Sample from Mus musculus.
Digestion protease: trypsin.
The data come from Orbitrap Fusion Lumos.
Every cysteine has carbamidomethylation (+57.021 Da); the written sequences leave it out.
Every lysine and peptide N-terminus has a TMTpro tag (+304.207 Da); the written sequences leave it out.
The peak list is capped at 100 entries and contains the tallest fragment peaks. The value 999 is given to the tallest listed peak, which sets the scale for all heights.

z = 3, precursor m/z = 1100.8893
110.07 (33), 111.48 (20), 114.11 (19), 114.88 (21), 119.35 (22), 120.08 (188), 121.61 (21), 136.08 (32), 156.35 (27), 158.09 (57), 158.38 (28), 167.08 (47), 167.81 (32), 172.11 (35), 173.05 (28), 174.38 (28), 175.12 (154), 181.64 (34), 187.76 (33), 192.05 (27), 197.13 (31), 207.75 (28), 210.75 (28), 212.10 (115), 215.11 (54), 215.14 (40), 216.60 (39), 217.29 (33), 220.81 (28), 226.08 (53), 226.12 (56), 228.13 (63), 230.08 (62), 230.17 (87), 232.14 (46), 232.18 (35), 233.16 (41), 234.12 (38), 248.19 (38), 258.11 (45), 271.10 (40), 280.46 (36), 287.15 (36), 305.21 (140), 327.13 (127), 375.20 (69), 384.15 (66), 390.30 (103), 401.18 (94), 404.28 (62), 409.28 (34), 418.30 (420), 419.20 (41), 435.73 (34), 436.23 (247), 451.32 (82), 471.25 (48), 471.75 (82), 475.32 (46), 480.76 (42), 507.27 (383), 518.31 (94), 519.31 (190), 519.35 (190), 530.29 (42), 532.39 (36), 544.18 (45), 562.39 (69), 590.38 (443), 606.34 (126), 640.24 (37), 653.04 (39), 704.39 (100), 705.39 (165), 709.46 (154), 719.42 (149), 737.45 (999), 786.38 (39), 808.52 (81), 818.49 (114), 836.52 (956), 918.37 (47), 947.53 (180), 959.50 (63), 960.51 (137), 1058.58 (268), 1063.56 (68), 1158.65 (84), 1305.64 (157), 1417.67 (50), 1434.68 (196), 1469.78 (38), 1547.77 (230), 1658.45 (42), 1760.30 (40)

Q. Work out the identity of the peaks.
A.
175.12  y1
232.14  y2
436.23  y4
507.27  y5
606.34  y6
719.42  y7
818.49  y8
947.53  y9
1305.64  y12
1434.68  y13
1547.77  y14
418.30  b1
519.35  b2
590.38  b3
737.45  b4
836.52  b5
158.09  y1-NH3
215.11  y2-NH3
419.20  y4-NH3
1417.67  y13-NH3
390.30  a1
562.39  a3
709.46  a4
808.52  a5
173.05  int. DG
197.13  int. VP
212.10  int. PN
228.13  int. LN
230.08  int. ND
327.13  int. PND
375.20  int. LNF
384.15  int. PNDG
544.18  int. PNDGC
120.08  imm(F)
305.21  tag ion

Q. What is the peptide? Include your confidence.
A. ITAFVPNDGCLNFIEENDEVLVAGFGR
ID confidence: high

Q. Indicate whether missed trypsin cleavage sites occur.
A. Zero.

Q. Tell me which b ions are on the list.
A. b1, b2, b3, b4 and b5.

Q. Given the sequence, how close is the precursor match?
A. Against the calculated m/z of 1100.8892, the error is +0.1 ppm.

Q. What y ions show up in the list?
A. y1, y2, y4, y5, y6, y7, y8, y9, y12, y13 and y14.